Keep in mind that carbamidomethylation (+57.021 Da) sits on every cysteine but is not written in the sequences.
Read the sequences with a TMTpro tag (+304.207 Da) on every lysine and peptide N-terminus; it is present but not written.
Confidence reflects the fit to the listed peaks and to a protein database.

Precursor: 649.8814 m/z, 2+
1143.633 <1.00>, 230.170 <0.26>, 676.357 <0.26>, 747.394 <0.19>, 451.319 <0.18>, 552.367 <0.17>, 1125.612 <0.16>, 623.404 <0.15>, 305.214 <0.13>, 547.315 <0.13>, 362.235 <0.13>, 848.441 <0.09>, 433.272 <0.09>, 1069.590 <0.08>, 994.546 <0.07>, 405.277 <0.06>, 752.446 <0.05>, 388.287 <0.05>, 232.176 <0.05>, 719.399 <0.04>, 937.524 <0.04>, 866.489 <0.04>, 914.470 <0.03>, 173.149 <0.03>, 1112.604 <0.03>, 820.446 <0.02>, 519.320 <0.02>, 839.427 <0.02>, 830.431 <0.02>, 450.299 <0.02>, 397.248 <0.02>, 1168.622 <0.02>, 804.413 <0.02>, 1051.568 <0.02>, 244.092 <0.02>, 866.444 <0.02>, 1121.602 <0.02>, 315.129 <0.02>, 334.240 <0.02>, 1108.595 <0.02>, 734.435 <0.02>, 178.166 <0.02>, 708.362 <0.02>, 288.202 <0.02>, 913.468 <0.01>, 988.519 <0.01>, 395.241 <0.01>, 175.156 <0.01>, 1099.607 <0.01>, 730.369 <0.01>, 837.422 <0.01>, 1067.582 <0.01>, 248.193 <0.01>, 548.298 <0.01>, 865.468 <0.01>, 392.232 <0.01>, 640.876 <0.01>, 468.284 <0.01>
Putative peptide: GANEATK
Confidence: 99%
PTMs: only the fixed ones
Chemical formula: C43[13C]14H97N11[15N]4O18
Theoretical neutral mass: 1297.7487 Da
Intensity explained: 47%
Cleavages seen: 6 of 6
Protein match: NHP2-like protein 1 (Snu13, Q9D0T1)
Organism: Mus musculus
Order taken from the database: none
Peak labels:
451.319 → y1
552.367 → y2
623.404 → y3
752.446 → y4
866.489 → y5
937.524 → y6
362.235 → b1
433.272 → b2
547.315 → b3
676.357 → b4
747.394 → b5
848.441 → b6
734.435 → y4-H2O
730.369 → b5-NH3
830.431 → b6-H2O
334.240 → a1
405.277 → a2
519.320 → a3
719.399 → a5
820.446 → a6
640.876 → p-H2O 2+
244.092 → int(NE)
315.129 → int(ANE)
305.214 → tag ion

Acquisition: Sample from Mus musculus. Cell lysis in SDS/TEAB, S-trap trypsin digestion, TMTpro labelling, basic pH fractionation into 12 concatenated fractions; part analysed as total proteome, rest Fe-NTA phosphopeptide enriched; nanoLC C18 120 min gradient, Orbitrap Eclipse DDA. Experimental condition: material: chondrocytes; extract: total protein (unenriched); fraction: 12. The proteins were cleaved with trypsin.